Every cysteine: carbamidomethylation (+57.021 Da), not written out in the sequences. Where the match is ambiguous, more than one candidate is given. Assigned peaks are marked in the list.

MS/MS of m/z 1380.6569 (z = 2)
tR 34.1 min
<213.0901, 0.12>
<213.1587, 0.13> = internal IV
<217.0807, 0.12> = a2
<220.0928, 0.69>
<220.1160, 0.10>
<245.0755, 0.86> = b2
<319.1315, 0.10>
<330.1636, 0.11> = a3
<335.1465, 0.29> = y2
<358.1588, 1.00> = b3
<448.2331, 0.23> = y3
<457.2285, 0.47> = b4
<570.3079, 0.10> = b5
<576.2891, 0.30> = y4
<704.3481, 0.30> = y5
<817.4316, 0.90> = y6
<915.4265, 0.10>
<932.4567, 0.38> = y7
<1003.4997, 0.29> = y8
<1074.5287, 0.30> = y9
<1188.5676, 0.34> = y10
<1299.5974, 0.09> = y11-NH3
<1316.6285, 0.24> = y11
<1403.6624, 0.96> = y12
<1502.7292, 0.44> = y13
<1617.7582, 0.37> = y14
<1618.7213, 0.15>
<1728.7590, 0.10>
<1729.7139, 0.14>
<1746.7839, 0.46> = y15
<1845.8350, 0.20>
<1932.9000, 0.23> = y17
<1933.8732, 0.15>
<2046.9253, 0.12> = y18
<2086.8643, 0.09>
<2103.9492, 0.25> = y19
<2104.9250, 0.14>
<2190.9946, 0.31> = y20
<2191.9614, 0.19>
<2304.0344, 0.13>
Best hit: DEIVLSGNSVEDVSQNAADLQQICR (99%)
PTMs: only the fixed ones; Elemental formula: C112H186N34O45S; Precursor error: -1.4 ppm; Order not shown by the fragments: D1-E2, S9-V10, C24-R25

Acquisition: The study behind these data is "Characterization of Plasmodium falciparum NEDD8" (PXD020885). Organism(s): Saccharomyces cerevisiae. Sample details: strain: BY4741; material: anti-HA immunoprecipitate of cell lysate; genotype: rub1 deletion expressing HA-tagged P. falciparum NEDD8; treatment: anti-HA immunoprecipitation; medium: YPD; extract: in-gel tryptic digest. Digestion protease: trypsin. Which instrument and fragmentation? Q Exactive HF and HCD.